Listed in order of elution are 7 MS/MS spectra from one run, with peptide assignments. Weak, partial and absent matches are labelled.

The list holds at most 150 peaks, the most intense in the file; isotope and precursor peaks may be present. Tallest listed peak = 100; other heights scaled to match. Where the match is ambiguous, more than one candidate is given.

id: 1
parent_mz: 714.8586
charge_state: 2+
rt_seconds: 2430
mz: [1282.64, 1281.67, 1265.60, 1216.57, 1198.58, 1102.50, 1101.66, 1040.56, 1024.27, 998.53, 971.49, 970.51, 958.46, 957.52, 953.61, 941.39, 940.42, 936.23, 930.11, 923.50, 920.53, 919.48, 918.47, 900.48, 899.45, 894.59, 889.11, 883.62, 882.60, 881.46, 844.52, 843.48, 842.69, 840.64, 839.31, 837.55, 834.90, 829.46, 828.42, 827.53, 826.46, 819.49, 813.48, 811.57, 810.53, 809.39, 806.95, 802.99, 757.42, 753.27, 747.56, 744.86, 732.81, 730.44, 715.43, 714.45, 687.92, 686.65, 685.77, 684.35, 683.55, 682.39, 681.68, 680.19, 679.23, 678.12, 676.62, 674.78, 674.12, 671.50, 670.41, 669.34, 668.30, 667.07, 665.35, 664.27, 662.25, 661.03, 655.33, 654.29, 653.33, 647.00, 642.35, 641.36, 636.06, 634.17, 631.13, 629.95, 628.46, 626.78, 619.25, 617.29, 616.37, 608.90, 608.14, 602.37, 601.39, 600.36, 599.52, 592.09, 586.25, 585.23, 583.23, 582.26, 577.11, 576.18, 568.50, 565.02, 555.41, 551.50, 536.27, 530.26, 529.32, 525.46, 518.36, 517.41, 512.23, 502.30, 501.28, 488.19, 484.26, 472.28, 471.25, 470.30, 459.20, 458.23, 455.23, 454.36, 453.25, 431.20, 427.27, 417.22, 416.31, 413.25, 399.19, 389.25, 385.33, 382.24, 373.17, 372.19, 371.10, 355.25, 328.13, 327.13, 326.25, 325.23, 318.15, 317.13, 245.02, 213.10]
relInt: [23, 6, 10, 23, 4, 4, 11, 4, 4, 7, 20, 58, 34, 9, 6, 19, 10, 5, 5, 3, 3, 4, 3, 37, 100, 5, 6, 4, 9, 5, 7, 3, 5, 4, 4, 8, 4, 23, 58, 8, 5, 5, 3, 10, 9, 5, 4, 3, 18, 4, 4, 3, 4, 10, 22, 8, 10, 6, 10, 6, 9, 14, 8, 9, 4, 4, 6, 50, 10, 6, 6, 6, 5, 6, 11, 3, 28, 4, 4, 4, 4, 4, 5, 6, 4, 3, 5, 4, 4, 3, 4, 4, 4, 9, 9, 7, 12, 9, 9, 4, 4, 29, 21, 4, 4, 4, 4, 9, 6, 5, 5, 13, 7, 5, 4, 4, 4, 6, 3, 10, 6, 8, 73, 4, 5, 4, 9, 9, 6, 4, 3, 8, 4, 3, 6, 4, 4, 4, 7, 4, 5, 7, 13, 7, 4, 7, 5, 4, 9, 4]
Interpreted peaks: y4 = 471.25 | y5 +N = 585.23 | y7 +EN = 828.42 | y8 +A = 899.45 | y9 +A = 970.51 | y10 +M = 1101.66 | y11 +N[+0.9840] = 1216.57 | y12++ +L = 665.35 | b2 +VL = 213.10 | b3 +N[+0.9840] = 328.13 | b4 +M = 459.20 | b5 +A = 530.26 | b6 +A = 601.39 | b7 +E = 730.44 | b9 +NN = 958.46 | b12 +PNI = 1282.64 | y4-H2O = 453.25 | y4-NH3 = 454.36 | y6-NH3 = 682.39 | y8-H2O = 881.46 | y11-H2O = 1198.58 | b5-H2O = 512.23 | b6-H2O = 583.23 | b8-H2O = 826.46 | b9-H2O = 940.42 | b9-NH3 = 941.39 | b12-NH3 = 1265.60 | a4 = 431.20 | a5 = 502.30 | y4 isotope = 472.28 | y5 isotope = 586.25 | y7 isotope = 829.46 | y8 isotope = 900.48 | y9 isotope = 971.49 | y10 isotope = 1102.50
ID: VLN[+0.9840]MAAENNPNIK, 0.98
Explained intensity: 49%

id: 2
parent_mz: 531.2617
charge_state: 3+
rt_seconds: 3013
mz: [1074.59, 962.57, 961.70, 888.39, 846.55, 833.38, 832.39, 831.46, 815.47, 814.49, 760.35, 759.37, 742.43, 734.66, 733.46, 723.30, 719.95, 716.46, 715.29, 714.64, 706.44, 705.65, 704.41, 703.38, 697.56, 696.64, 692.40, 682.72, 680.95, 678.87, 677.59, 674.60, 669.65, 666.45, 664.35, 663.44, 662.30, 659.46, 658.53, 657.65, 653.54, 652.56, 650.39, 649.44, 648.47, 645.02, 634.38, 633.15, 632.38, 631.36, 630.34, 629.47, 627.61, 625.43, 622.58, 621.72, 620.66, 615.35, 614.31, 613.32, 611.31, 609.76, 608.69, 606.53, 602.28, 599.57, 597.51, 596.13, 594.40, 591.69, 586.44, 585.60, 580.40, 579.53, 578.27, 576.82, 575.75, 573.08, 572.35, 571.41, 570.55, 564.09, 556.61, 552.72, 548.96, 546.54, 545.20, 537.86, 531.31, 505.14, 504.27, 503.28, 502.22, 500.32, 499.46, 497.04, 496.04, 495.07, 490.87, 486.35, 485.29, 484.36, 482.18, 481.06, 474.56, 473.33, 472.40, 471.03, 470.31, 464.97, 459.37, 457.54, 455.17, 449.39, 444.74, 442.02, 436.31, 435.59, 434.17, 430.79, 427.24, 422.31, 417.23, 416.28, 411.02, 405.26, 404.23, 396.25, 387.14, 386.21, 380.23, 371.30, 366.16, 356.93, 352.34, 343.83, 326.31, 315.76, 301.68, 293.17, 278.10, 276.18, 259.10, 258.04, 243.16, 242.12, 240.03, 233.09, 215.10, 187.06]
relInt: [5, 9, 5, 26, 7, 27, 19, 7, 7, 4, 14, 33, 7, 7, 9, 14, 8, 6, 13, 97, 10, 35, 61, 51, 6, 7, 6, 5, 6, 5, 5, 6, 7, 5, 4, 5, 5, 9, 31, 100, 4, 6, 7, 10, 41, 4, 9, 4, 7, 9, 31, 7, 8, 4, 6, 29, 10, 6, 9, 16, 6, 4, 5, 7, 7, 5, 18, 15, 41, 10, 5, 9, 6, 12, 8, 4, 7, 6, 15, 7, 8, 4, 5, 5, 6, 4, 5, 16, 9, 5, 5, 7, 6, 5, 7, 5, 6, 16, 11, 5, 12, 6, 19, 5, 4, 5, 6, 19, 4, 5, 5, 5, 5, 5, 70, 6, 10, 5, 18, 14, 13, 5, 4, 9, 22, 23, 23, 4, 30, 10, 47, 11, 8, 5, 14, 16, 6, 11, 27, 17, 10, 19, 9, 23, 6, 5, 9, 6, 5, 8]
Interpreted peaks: y2 +EK = 276.18 | y5 +WLQ[+0.9840] = 704.41 | y6 +E = 833.38 | y7 +E = 962.57 | y10++ +RPV = 657.65 | b2 +YN = 278.10 | b3 +R = 434.17 | b5 +PV = 630.34 | b5++ = 315.76 | b6 +E = 759.37 | b6++ = 380.23 | b7 +E = 888.39 | b7++ = 444.74 | b8 +W = 1074.59 | b8++ = 537.86 | b9++ +L = 594.40 | b11++ +Q[+0.9840]E = 723.30 | b5-NH3 = 613.32 | b6-H2O++ = 371.30 | y11++ or b11-H2O++ = 714.64 | b5-NH3 isotope = 614.31 | b5 isotope = 631.36 | b6 isotope = 760.35
ID: YNRPVEEWLQ[+0.9840]EK, 0.95
Explained intensity: 37%

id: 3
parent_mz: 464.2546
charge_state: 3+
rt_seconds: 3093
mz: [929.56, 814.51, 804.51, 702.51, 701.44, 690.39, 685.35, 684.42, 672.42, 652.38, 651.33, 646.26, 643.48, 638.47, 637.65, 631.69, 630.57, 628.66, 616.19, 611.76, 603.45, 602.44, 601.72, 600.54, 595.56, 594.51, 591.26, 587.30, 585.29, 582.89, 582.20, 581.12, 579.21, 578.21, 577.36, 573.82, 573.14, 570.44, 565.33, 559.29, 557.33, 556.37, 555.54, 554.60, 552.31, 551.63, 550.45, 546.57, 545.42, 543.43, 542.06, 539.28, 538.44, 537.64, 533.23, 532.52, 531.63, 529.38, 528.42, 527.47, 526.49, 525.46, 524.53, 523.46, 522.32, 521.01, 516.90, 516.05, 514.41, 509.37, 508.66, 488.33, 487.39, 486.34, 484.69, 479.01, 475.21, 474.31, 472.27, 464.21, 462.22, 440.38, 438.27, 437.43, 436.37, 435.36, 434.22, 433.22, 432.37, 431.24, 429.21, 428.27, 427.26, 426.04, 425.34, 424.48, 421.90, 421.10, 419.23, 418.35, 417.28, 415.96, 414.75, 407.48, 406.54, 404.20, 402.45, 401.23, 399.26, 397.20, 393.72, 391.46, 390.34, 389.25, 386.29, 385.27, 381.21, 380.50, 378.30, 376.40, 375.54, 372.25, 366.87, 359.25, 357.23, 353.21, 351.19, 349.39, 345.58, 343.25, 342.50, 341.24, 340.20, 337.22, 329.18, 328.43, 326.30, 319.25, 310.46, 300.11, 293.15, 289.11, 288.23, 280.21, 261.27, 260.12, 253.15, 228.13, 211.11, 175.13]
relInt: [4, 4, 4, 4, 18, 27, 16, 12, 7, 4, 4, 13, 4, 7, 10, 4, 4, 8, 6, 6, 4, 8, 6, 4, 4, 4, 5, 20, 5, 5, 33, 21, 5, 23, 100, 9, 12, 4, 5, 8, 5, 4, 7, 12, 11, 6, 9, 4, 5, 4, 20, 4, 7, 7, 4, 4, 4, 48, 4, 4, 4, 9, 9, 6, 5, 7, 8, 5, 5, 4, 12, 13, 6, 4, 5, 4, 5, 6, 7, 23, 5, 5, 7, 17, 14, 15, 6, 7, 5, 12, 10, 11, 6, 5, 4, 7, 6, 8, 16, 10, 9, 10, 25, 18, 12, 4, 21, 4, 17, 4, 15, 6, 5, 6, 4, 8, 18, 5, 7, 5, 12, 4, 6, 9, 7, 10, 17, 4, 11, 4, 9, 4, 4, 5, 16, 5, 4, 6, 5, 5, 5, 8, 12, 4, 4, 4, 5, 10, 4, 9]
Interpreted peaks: y1 +R = 175.13 | y2 +I = 288.23 | y4 +DC[+71.0371] = 577.36 | y5 +L = 690.39 | y6 +N = 804.51 | y9++ +LM[+15.9949]V = 582.20 | b2 +VK = 228.13 | b3 +L = 341.24 | b4 +M[+15.9949] = 488.33 | b5 +V = 587.30 | b6 +N = 701.44 | b6++ = 351.19 | b7 +L = 814.51 | b8 +D = 929.56 | b9++ +C[+71.0371] = 552.31 | y4-H2O = 559.29 | y4 isotope = 578.21 | b6 isotope = 702.51
ID: VKLM[+15.9949]VNLDC[+71.0371]IR, 0.70

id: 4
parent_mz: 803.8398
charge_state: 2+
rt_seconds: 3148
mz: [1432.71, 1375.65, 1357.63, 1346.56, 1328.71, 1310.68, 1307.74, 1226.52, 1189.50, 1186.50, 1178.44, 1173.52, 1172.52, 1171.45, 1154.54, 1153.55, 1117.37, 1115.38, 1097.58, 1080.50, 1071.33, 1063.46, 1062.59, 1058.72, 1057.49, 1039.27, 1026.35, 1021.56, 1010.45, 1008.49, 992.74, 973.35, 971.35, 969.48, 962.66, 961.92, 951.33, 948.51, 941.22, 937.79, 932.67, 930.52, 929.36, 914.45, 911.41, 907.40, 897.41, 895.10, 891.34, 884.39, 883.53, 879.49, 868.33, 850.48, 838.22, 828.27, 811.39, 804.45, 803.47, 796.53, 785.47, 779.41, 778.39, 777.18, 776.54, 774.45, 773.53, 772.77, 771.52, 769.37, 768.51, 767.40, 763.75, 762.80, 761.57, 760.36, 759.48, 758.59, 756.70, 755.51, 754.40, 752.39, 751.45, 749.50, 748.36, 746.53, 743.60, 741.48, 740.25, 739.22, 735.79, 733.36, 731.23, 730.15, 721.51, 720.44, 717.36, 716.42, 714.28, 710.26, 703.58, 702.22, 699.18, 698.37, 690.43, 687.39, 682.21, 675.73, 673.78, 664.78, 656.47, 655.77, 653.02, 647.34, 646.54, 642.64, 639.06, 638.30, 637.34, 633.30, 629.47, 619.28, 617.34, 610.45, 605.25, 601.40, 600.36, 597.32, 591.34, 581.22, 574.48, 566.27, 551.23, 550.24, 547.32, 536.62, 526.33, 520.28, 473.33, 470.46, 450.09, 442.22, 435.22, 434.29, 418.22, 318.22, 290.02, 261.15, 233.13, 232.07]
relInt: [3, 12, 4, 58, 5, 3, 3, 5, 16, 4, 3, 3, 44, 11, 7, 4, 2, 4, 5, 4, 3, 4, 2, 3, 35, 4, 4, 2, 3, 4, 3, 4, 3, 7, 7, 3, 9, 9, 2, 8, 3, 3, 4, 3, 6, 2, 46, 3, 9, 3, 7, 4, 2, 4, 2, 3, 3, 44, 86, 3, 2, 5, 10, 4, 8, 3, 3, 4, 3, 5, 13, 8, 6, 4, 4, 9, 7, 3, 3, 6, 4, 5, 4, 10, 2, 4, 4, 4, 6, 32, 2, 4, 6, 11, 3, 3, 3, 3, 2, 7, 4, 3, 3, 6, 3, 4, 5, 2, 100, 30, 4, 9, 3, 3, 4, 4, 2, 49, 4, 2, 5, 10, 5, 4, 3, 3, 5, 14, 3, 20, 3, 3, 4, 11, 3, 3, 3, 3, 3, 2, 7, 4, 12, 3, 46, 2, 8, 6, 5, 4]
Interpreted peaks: y2 +GR = 232.07 | y3 +W = 418.22 | y4 +Y = 581.22 | y5 +G = 638.30 | y6 +T = 739.22 | y8 +TG = 897.41 | y9 +C[+57.0215] = 1057.49 | y10 +D = 1172.52 | y11 +C[+71.0371] = 1346.56 | y11++ = 673.78 | b2 +FI = 261.15 | b3 +C[+71.0371] = 435.22 | b4 +D = 550.24 | b5 +C[+57.0215] = 710.26 | b6 +T = 811.39 | b7 +G = 868.33 | b8 +T = 969.48 | b9 +G = 1026.35 | b10 +Y = 1189.50 | b11 +W = 1375.65 | y7-H2O = 778.39 | y11-H2O++ = 664.78 | b8-H2O = 951.33 | b9-H2O = 1008.49 | b10-H2O = 1171.45 | b11-H2O = 1357.63 | a2 = 233.13 | b4 isotope = 551.23 | y6 isotope = 740.25 | y10 isotope = 1173.52
ID: FIC[+71.0371]DC[+57.0215]TGTGYWGR, 0.90
Explained intensity: 48%

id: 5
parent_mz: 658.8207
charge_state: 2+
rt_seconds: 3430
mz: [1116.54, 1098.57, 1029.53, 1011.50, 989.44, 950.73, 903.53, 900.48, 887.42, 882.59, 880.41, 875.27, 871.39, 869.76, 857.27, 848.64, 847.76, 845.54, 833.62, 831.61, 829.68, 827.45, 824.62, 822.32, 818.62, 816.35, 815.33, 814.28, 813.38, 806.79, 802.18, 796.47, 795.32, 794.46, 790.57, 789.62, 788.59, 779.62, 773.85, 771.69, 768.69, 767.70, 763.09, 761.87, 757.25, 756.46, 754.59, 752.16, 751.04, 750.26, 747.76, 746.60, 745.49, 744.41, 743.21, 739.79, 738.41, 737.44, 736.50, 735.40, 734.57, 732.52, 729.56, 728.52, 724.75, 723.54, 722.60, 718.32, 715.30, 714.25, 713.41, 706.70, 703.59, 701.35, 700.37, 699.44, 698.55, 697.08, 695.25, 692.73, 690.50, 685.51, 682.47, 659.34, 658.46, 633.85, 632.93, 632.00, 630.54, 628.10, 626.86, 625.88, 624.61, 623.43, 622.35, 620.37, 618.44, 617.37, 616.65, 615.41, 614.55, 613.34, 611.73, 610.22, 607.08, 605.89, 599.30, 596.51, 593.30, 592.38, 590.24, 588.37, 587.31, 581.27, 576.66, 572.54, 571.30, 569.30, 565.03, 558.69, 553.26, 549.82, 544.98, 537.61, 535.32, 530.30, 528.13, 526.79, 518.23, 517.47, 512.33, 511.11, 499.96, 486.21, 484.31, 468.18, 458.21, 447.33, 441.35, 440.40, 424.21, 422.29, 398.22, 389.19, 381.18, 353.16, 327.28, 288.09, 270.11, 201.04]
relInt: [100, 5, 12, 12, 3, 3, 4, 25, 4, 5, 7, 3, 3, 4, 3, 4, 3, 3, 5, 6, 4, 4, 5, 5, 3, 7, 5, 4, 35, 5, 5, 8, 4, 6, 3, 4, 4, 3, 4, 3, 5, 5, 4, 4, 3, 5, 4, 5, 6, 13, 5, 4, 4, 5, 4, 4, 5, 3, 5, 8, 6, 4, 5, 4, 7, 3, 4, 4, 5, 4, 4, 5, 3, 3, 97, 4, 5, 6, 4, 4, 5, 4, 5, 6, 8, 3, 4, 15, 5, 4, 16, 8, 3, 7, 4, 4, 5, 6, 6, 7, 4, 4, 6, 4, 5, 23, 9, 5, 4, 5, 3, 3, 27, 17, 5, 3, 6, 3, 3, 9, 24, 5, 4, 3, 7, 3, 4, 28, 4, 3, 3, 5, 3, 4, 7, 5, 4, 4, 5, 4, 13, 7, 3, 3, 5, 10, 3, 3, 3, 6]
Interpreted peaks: y4 = 424.21 | y5 +E = 553.26 | y6 +F = 700.37 | y7 +I = 813.38 | y8 +S = 900.48 | y9 +T[+27.9949] = 1029.53 | y10 +S = 1116.54 | y10++ = 558.69 | b2 +SL = 201.04 | b3 +S = 288.09 | b6 +T[+27.9949]SI = 617.37 | y7-NH3 = 796.47 | y9-H2O = 1011.50 | y10-H2O = 1098.57 | b3-H2O = 270.11 | b5-H2O = 486.21 | b6-H2O = 599.30 | b10-H2O = 989.44 | a4 = 389.19 | y6 isotope = 701.35 | y7 isotope = 814.28
ID: SLST[+27.9949]SIFEGGYK, 0.85; SLS[+27.9949]TSIFEGGYK, 0.05
The fragments leave the site open.
Explained intensity: 36%

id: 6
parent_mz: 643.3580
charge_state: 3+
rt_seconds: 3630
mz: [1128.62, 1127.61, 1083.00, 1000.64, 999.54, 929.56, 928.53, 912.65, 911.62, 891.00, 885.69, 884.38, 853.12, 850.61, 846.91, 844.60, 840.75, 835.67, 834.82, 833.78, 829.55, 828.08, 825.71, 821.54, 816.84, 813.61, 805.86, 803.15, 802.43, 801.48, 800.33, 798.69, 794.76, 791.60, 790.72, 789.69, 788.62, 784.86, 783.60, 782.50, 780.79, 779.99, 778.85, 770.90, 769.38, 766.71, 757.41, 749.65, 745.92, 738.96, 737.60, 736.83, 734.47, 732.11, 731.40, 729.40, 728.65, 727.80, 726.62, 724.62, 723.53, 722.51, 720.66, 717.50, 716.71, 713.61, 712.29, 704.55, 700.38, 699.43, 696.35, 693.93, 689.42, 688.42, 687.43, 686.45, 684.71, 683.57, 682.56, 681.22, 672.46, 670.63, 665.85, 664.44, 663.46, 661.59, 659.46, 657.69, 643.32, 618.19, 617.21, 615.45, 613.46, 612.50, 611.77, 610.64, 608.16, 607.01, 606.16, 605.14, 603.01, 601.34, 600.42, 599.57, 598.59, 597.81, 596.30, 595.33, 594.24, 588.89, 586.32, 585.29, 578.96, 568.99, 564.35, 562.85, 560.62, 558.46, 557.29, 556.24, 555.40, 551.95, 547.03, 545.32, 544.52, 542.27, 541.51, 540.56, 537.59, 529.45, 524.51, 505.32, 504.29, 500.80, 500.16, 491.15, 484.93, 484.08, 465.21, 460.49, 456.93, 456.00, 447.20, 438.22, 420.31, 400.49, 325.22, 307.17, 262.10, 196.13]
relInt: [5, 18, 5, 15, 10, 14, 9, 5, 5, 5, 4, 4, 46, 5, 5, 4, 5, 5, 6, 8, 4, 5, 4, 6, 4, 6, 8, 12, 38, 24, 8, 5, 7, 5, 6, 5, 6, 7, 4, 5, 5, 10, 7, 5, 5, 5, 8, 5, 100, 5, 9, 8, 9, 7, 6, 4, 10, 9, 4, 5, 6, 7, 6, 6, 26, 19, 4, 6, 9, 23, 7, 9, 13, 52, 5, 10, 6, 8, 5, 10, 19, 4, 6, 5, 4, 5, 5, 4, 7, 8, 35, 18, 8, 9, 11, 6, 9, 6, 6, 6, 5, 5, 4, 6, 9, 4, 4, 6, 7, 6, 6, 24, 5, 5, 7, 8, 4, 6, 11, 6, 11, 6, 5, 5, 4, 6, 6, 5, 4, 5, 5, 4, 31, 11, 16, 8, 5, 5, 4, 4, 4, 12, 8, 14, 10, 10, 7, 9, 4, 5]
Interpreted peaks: y2 +DK = 262.10 | y4 +GK = 447.20 | y5 +G = 504.29 | y6 +I = 617.21 | y7 +A = 688.42 | y8 +I = 801.48 | y9 +Q = 929.56 | y10 +A = 1000.64 | y12++ +TQ = 615.45 | y13++ +N = 672.46 | y14++ +F = 745.92 | y15++ +I = 802.43 | b3 +QLT[-18.0106] = 325.22 | b4 +I = 438.22 | b5 +F = 585.29 | b6 +N = 699.43 | b7 +T = 800.33 | b8 +Q = 928.53 | b9 +A = 999.54 | b10 +Q = 1127.61 | b3-H2O = 307.17 | b4-H2O = 420.31 | b10-H2O++ = 555.40 | y5 isotope = 505.32 | b5 isotope = 586.32 | y6 isotope = 618.19 | y7 isotope = 689.42 | b6 isotope = 700.38
ID: QLT[-18.0106]IFNTQAQIAIGGKDK, 0.55

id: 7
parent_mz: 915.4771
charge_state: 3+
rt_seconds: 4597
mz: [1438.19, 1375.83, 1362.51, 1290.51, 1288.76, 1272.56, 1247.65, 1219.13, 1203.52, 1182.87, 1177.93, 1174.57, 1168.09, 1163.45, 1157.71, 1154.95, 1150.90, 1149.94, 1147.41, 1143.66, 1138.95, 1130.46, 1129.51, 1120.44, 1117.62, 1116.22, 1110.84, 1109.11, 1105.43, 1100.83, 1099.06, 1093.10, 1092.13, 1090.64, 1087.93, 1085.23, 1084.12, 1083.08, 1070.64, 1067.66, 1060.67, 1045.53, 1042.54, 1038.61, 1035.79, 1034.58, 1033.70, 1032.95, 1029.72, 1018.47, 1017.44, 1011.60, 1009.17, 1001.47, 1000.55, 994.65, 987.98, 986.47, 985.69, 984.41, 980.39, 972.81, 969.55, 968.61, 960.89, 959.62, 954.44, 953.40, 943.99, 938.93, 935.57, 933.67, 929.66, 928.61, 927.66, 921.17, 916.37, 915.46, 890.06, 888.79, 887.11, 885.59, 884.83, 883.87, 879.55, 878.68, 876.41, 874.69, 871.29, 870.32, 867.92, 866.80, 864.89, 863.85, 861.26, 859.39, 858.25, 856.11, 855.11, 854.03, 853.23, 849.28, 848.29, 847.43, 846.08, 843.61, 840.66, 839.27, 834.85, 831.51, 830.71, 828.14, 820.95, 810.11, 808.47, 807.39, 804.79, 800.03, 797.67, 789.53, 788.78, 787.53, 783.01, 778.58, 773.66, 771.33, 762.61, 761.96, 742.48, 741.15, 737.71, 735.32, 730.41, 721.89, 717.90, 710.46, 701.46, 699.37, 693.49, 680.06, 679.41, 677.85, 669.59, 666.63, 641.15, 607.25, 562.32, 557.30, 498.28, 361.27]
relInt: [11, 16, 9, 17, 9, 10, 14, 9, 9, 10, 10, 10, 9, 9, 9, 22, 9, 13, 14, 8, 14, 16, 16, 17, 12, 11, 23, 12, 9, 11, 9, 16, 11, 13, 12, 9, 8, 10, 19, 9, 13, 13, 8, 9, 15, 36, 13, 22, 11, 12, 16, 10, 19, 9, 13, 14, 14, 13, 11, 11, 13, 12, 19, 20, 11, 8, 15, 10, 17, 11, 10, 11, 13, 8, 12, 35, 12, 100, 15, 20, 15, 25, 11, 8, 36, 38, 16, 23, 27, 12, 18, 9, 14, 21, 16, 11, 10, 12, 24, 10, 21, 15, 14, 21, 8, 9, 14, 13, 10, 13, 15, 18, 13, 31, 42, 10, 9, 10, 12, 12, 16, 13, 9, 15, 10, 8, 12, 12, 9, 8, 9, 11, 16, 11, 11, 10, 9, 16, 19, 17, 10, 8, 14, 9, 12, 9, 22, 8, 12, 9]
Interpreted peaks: y3 +TIK = 361.27 | y6 +GSG = 562.32 | y7 +M = 693.49 | y11 = 1147.41 | y19++ = 1032.95 | b6 = 679.41 | b20++ = 1120.44 | y8 or b7 = 808.47 | y9 or b8 = 921.17 | y18++ or b17++ = 968.61 | y10 or b9 = 1034.58
ID: VDFFAVELLDGNLYLLLDMGSGTIK isolated at M+1, 0.35; VDFFAVELLDGN[+0.9840]LYLLLDMGSGTIK, 0.10
Either deamidation, or the instrument picked a heavier isotope.

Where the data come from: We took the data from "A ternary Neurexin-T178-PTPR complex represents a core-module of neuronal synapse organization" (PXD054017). The study covers Mus musculus and Rattus norvegicus. The protease here was trypsin. Fragmented by CID. Low-resolution MS/MS; allow 0.5 m/z on fragment masses.